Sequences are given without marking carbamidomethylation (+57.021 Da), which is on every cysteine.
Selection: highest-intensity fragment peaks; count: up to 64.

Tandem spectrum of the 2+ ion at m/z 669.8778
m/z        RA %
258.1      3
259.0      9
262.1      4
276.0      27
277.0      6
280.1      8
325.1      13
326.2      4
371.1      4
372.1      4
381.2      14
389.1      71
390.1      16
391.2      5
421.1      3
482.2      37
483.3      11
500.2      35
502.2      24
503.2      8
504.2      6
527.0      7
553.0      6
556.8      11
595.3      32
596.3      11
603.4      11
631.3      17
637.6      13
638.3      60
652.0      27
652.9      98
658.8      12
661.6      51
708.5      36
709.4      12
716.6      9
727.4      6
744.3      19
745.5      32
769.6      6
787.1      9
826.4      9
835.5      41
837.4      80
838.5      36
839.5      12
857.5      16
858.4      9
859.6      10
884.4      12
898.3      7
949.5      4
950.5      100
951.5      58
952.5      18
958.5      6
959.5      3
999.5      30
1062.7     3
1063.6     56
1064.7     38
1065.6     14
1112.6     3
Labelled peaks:
280.1 y2 +EK[Label:2H(4)]
381.2 y3 +T
482.2 y4 +T
595.3 y5 +I
708.5 y6 +I
837.4 y7 +E
950.5 y8 +L
1063.6 y9 +L
276.0 b2 +M[Oxidation]Q
389.1 b3 +L
502.2 b4 +L
631.3 b5 +E
744.3 b6 +I
857.5 b7 +I
958.5 b8 +T
262.1 y2-18
258.1 b2-18
259.0 b2-17
371.1 b3-18
727.4 b6-17
661.6 p-17^2
390.1 b3 isotope
483.3 y4 isotope
503.2 b4 isotope
709.4 y6 isotope
838.5 y7 isotope
858.4 b7 isotope
951.5 y8 isotope
959.5 b8 isotope
1064.7 y9 isotope
Sequence: M[Oxidation]QLLEIITTEK[Label:2H(4)]
How sure: 99%
Modified residues: oxidation on M1 and a SILAC label on K11 | Explained intensity: 60% | Bond coverage: 8 of 10 | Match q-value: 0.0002 | From protein: Trifunctional enzyme subunit alpha, mitochondrial (HADHA, P40939) | Location: 506-516 | Species: Homo sapiens | Stretches of unproven order: M1-Q2, E10-K11

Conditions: The sample comes from Homo sapiens. Sample details: strain: Flp-In T-REx 293; material: cells; time: 3 h induction. The sample was digested using trypsin. Analysis was carried out on LTQ Orbitrap Elite. Expect fragment mass errors of up to 0.5 m/z.